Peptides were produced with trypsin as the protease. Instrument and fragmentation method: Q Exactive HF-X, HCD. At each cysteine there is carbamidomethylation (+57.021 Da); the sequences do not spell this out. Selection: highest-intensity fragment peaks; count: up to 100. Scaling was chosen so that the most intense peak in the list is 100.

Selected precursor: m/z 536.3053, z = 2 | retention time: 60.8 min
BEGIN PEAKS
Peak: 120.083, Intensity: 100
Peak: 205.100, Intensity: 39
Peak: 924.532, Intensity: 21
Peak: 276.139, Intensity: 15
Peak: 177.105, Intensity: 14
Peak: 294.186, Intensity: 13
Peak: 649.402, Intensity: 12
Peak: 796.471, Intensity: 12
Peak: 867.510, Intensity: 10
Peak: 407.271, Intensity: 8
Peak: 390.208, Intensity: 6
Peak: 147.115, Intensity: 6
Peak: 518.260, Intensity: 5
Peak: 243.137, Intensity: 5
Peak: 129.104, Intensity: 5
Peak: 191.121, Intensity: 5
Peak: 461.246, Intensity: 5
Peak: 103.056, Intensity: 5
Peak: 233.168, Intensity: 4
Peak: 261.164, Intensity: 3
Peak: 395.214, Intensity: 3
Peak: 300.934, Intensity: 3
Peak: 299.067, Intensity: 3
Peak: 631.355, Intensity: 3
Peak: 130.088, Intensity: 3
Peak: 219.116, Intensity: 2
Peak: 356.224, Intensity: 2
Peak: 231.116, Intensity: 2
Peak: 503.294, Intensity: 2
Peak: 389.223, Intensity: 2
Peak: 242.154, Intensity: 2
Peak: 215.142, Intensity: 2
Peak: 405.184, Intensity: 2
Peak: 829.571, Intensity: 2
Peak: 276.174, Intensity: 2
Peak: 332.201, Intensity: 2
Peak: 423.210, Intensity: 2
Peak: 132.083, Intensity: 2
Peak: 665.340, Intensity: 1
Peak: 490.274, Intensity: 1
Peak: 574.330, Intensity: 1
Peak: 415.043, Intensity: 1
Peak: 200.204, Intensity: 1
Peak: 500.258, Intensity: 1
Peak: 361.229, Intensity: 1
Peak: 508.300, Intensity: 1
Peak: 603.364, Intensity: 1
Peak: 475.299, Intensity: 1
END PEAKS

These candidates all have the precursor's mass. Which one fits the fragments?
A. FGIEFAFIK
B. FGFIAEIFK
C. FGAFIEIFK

Candidate C.

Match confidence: 99%
Fragment matches:
120.08: F immonium
129.10: y1-18
130.09: y1-17
147.12: y1
177.11: a2
191.12: AF-28 internal
205.10: b2
215.14: IE-28 internal
219.12: AF internal
233.17: FI-28 internal
243.14: IE internal
261.16: FI internal
276.14: b3
276.17: y2-18
294.19: y2
332.20: AFI internal
356.22: IEI internal
389.22: GAFI internal
390.21: FIE internal
395.21: a4
407.27: y3
423.21: b4
461.25: AFIE internal
503.29: FIEI internal
649.40: y5
665.34: b6
796.47: y6
867.51: y7
924.53: y8